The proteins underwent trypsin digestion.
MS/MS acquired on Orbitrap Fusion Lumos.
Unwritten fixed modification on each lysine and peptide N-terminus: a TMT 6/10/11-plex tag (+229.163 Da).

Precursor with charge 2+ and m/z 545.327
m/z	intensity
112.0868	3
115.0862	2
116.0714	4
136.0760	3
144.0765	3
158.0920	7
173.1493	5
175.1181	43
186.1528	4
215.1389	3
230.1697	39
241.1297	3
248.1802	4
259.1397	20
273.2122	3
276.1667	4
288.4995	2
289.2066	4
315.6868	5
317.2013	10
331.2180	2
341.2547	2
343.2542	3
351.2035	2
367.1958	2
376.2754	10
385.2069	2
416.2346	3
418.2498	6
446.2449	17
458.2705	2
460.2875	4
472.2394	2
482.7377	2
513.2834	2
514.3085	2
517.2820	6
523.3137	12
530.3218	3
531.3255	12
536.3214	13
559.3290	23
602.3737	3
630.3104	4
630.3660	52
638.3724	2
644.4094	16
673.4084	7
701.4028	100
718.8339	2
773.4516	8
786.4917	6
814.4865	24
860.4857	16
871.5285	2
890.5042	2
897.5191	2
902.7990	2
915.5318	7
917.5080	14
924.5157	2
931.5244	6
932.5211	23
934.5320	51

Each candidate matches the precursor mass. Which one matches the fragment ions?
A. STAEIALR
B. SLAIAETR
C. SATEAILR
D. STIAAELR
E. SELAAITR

Option E, SELAAITR.

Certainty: high
Peak annotations: 112.0868 [immonium R-NH3]; 158.0920 [y1-NH3]; 175.1181 [y1]; 215.1389 [int IT]; 230.1697 [whole tag]; 259.1397 [y2-NH3]; 276.1667 [y2]; 289.2066 [a1]; 317.2013 [b1]; 385.2069 [int ELAA]; 418.2498 [a2]; 446.2449 [b2]; 460.2875 [y4]; 531.3255 [y5]; 536.3214 [prec-H2O++]; 559.3290 [b3]; 602.3737 [a4]; 630.3660 [b4]; 644.4094 [y6]; 673.4084 [a5]; 701.4028 [b5]; 773.4516 [y7]; 786.4917 [a6]; 814.4865 [b6]; 897.5191 [b7-H2O]; 915.5318 [b7]